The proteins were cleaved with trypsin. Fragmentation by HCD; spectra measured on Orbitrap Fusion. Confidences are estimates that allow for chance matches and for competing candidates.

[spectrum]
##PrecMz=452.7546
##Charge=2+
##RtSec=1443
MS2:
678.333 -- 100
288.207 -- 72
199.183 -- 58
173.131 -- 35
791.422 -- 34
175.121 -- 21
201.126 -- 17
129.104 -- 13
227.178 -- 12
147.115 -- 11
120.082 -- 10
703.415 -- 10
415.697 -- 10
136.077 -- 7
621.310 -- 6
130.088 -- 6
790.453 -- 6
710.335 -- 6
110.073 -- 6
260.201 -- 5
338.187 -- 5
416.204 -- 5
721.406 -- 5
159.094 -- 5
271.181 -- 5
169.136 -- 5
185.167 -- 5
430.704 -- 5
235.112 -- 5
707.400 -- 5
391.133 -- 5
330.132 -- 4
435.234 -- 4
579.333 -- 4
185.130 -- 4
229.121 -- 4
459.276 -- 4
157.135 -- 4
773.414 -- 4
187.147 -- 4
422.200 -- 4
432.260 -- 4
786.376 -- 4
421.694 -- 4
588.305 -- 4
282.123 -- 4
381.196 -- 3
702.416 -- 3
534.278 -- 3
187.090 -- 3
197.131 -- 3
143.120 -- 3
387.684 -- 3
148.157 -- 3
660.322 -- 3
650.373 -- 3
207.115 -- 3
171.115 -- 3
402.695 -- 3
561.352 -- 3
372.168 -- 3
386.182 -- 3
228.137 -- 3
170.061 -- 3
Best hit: ILGSMDIR - 0.99
Molecular formula: C38H69N11O12S
Theoretical neutral mass: 903.4848 Da
Precursor error: +10.9 ppm
Explained intensity: 57%
Observed mass: 903.495 Da
Residues the ladder does not order: M5-D6
Annotated peaks: internal LG-CO at 143.120 | internal LG at 171.115 | y_1 at 175.121 | a_2 at 199.183 | internal DI-CO at 201.126 | b_2 at 227.178 | internal DI at 229.121 | y_2-NH3 at 271.181 | y_2 at 288.207 | internal GSMD at 391.133 | y_4 at 534.278 | y_5 at 621.310 | y_6-H2O at 660.322 | y_6 at 678.333 | y_7-H2O at 773.414 | y_7 at 791.422